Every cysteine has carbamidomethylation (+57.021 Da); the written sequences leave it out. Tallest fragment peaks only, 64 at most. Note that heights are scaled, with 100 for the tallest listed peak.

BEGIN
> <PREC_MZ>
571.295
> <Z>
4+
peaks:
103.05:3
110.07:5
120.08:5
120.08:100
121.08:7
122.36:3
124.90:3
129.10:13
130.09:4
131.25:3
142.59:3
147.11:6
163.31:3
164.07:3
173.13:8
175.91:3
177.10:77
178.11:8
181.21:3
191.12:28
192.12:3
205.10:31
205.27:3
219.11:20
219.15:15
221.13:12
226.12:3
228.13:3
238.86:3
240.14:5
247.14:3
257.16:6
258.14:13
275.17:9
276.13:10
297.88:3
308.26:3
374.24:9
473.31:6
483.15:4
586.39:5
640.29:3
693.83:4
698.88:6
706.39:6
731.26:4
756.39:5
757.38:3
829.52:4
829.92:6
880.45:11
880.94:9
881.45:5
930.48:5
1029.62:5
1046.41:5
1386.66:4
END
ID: not identified
Observed mass: 2281.151 Da

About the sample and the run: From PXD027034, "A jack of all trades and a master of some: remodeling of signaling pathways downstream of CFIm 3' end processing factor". This one is from Homo sapiens. Sample conditions: material: cultured cells (cell line). Data were collected on Q Exactive HF. Fragment m/z values are accurate only to about 0.5.